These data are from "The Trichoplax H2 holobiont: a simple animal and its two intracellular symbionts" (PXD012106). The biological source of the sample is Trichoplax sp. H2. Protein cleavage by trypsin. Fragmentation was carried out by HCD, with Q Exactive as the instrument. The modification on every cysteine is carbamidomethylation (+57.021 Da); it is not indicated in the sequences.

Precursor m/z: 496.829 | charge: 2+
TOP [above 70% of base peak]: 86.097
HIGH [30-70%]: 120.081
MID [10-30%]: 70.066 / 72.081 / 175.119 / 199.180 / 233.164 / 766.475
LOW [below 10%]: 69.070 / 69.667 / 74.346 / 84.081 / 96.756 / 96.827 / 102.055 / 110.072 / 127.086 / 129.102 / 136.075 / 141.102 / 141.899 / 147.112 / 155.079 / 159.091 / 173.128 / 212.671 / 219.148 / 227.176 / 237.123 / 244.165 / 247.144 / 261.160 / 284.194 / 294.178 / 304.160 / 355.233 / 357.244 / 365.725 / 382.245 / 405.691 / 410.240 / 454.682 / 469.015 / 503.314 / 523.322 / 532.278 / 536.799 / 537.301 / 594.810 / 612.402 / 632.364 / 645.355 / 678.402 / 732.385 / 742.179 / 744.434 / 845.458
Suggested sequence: IIGPAAILPK (very strong)
Calculated mass: 991.6430 Da
Measured neutral mass: 991.643 Da
Order taken from the database: none
Matched peaks:
  147.11 y1
  244.17 y2
  357.24 y3
  612.40 y6
  355.23 y7²⁺
  766.48 y8
  227.18 b2
  284.19 b3
  523.32 b6
  129.10 y1-H2O
  199.18 a2
  127.09 int GP-CO
  155.08 int GP
  70.07 imm(P)
  84.08 imm(K-NH3)
  86.10 imm(L/I)